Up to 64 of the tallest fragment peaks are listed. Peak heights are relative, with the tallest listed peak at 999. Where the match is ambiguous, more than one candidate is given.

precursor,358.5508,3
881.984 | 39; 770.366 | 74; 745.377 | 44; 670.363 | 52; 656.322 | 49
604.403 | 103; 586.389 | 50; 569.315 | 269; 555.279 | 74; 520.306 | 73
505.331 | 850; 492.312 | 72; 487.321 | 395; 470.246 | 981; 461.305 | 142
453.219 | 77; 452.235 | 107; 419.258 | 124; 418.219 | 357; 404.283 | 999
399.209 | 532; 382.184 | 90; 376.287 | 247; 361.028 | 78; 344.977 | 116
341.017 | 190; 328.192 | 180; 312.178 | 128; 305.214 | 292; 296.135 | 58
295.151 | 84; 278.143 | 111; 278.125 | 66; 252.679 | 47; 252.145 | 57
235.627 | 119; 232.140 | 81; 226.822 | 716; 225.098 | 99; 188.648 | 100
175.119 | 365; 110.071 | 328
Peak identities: {"175.12": "y1 +R", "312.18": "y2 +H", "399.21": "y3 +S", "470.25": "y4 +A", "235.63": "y4(2+)", "569.32": "y5 +V", "670.36": "y6 +T", "404.28": "b1 +(+304.21)-V", "505.33": "b2 +T", "604.40": "b3 +V", "295.15": "y2-17", "382.18": "y3-17", "452.24": "y4-18", "453.22": "y4-17", "487.32": "b2-18", "586.39": "b3-18", "376.29": "a1", "225.10": "internal SH", "278.13": "internal ASH-18", "296.14": "internal ASH", "110.07": "imm H", "305.21": "cleaved tag"}
Possible identities:
1) (+304.21)-VTVASHR (0.99)
PTMs: a TMTpro tag on the N-terminus
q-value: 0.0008
Source protein: Putative cell surface protein (Bd2400, Q6MKJ0)
Protein positions: 202-208
Another precursor seems to contribute: (+304.21)-GGTHWGR, 3+, precursor 358.86. Ions: y2 232.14, y3 418.22, b2 419.26, b3 520.31, y4 555.28, y5 656.32

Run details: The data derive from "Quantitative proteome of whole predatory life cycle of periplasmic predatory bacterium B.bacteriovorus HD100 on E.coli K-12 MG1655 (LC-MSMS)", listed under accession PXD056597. The analysed material came from Bdellovibrio bacteriovorus HD100. The sample: strain: HD100 and K-12 MG1655; material: cell pellet; genotype: wild type; medium: Ca/HEPES buffer. The protease used was trypsin. Recorded on Orbitrap Fusion Lumos.